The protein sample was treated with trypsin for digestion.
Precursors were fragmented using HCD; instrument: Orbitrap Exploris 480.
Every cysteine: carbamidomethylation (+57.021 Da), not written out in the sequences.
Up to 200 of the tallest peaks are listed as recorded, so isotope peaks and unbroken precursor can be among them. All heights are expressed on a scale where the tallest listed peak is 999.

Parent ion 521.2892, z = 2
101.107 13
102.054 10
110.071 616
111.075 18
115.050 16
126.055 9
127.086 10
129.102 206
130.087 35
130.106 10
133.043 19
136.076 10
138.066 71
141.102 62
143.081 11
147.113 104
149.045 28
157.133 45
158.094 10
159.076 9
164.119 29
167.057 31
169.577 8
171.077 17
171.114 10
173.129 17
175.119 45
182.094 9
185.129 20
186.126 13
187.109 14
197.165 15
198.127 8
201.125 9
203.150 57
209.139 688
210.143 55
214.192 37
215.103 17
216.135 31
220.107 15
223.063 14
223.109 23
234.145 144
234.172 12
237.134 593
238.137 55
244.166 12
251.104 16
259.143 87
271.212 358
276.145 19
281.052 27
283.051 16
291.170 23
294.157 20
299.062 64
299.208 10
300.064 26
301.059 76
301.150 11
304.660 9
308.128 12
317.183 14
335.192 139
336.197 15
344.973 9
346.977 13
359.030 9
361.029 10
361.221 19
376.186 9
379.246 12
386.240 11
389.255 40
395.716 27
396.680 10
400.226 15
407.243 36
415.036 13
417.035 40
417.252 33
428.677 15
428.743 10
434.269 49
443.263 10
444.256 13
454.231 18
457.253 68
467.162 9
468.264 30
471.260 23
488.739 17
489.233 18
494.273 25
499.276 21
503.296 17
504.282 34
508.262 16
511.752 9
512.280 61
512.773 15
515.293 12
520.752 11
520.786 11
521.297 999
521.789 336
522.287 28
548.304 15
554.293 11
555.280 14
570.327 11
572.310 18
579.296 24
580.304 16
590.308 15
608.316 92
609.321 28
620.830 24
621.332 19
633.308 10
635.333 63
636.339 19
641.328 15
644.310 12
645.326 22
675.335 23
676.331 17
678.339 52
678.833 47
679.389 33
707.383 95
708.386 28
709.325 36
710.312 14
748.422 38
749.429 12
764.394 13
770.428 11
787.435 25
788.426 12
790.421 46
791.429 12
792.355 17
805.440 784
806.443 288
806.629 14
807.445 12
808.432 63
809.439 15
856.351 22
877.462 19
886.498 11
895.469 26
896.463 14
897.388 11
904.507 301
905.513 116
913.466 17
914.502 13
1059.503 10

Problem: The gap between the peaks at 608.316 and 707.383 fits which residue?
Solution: Taking the difference yields 99.067, in agreement with valine (V), residue mass 99.068.

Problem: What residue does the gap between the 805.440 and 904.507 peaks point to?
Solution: Gap: 99.067 | Match: valine (V) | Residue mass: 99.068

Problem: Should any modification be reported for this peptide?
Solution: No modifications to list.

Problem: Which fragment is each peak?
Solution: 805.440 = y8, 209.139 = a2, 110.071 = Imm-H, 237.134 = b2, 904.507 = y9, 806.443 = y8 13C, 129.102 = y1-H2O, 234.145 = y2, 335.192 = y3, 905.513 = y9 13C, 147.113 = y1, 707.383 = b7, 608.316 = b6, 808.432 = b8, 635.333 = y6, 512.280 = precursor-H2O^2+, 210.143 = a2 13C, 238.137 = b2 13C, 790.421 = b8-H2O, 748.422 = y7, 407.243 = b4, 130.087 = y1-NH3, 679.389 = a7, 216.135 = y2-H2O, 609.321 = b6 13C, 708.386 = b7 13C, 395.716 = b8-H2O^2+, 895.469 = b9, 494.273 = b5, 787.435 = y8-H2O, 294.157 = b3, 276.145 = b3-H2O, 877.462 = b9-H2O, 636.339 = y6 13C, 111.075 = Imm-H 13C, 173.129 = int LS-CO, 512.773 = precursor-NH3^2+, 336.197 = y3 13C, 590.308 = b6-H2O, 809.439 = b8 13C, 548.304 = y5, 317.183 = y3-H2O, 101.107 = Imm-K, 807.445 = y8 13C2, 791.429 = b8-H2O 13C, 749.429 = y7 13C, 379.246 = a4, 886.498 = y9-H2O, 301.150 = int SNV, 171.114 = int GL, 130.106 = y1-H2O 13C, 201.125 = int LS, 304.660 = b6^2+

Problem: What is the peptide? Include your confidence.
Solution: HVGLSNVTSK
How sure: confident

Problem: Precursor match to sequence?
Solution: A theoretical m/z of 521.2880 puts the error at +2.3 ppm.

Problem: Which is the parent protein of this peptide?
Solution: Aldo-keto reductase (pRL100446, Q1M760, Rhizobium johnstonii), residues 161 to 170 (other genes whose proteins hold it: 4).

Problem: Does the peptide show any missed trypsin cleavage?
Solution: None were missed.

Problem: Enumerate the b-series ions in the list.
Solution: b2, b3, b4, b5, b6, b7, b8 and b9.